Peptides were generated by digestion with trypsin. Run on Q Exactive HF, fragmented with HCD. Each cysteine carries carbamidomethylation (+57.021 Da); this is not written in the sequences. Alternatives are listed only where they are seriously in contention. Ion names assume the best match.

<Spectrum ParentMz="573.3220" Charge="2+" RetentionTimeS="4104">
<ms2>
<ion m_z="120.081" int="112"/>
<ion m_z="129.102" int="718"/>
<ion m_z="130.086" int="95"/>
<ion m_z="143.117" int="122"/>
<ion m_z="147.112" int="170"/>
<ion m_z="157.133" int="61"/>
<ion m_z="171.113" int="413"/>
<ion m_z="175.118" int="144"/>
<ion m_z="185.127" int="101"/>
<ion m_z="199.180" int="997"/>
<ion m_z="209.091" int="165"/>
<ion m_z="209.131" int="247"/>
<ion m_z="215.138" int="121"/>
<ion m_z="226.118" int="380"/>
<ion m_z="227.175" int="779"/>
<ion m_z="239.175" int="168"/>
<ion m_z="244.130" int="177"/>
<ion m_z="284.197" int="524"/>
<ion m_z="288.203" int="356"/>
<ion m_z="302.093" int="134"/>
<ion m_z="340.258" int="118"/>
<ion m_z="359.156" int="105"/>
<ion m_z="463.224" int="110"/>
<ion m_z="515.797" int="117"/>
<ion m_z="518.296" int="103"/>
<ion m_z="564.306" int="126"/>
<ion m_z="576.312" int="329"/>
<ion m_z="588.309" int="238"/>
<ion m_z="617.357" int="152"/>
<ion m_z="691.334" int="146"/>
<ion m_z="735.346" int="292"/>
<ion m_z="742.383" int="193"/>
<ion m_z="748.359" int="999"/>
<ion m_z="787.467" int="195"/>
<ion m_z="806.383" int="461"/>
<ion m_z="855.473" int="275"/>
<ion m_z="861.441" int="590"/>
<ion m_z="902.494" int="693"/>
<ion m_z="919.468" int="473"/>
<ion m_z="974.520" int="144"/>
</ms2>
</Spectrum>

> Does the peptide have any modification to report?
Yes, the peptide carries oxidation on M5.

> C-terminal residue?
That is arginine (R).

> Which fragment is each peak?
175.118 is y1+, 288.203 is y2+, 588.309 is y5+, 735.346 is y6+, 806.383 is y7+, 919.468 is y8+, 227.175 is b2+, 340.258 is b3+, 742.383 is y7-CH4SO+, 855.473 is y8-CH4SO+, 199.180 is a2+

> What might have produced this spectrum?
ILLAM[Oxidation]ANDLR
Match confidence: 0.99

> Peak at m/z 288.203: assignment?
It is y2+ at m/z 288.203: the last 2 residues (LR), charge 1+.

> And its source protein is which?
Gamma-glutamyl phosphate reductase (proA, A0A3S6QM17, Liquorilactobacillus hordei), residues 30 to 39.

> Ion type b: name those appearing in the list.
b2 and b3.

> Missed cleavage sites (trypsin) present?
There are none.